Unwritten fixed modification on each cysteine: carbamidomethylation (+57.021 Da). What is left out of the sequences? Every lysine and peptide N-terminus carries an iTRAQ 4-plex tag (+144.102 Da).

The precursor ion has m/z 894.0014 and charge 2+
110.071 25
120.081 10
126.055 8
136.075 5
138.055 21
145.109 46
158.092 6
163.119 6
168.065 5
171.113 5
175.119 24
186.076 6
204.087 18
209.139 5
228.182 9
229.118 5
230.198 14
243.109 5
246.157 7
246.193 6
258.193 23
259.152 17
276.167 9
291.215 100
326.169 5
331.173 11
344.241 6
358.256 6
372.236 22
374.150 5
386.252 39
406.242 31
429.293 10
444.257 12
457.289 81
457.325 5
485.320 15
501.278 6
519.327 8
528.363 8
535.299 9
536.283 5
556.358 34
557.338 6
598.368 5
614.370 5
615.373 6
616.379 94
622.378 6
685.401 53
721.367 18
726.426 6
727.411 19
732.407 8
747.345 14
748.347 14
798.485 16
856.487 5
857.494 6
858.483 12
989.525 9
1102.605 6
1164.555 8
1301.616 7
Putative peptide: LQAVELMNQPLDK 99%
Modified residues: only the fixed ones | Molecular formula: C73[13C]6H135N19[15N]2O23S | Theoretical neutral mass: 1785.9902 Da | Precursor mass error: -1.1 ppm | Share of listed intensity explained: 63% | Cleavages seen: 11 of 12 | From protein: Tektin-like protein 1 (Tektl1, Q9D4K7) | Location: 242-254 | Precursor neutral mass: 1785.988 Da
Annotation: 291.215 -> y1, 616.379 -> y4, 457.289 -> b3, 685.401 -> b5, 145.109 -> intact tag, 386.252 -> b2, 556.358 -> b4, 406.242 -> y2, 258.193 -> b1, 727.411 -> y5-NH3, 798.485 -> b6, 230.198 -> a1, 858.483 -> y6, 429.293 -> a3, 989.525 -> y7, 519.327 -> y3, 528.363 -> a4, 726.426 -> y5-H2O, 358.256 -> a2, 1102.605 -> y8, 243.109 -> int NQ, 598.368 -> y4-H2O, 171.113 -> int AV, 326.169 -> int PLD, 229.118 -> int VE, 374.150 -> int MNQ

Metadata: Derived from Mus musculus. Protease used: trypsin. The instrument used was Q Exactive.